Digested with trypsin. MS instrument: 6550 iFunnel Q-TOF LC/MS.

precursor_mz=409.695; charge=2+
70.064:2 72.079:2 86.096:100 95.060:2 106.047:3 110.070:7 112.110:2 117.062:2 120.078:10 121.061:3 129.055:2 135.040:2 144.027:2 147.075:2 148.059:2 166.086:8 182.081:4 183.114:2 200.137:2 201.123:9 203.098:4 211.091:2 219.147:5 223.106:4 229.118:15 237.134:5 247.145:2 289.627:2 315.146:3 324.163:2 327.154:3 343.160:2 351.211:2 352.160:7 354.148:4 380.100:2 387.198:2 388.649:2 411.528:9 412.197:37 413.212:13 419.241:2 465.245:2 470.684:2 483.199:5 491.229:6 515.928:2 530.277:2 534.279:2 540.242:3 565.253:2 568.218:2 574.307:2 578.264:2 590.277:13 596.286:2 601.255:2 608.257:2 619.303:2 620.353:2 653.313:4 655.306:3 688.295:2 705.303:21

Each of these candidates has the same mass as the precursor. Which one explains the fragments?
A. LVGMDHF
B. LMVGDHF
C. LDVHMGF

Answer C: LDVHMGF. Matched b and y ions: 4 for A, 4 for B and 10 for C.

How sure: very likely
Labelled peaks:
V immonium 72.079
L/I immonium 86.096
H immonium 110.070
F immonium 120.078
y1+ 166.086
a2+ 201.123
y2+ 223.106
b2+ 229.118
int. VH 237.134
b6++ 327.154
int. DVH 352.160
y3+ 354.148
b4+ 465.245
int. DVHM 483.199
y5+ 590.277
b5+ 596.286
b6+ 653.313
y6+ 705.303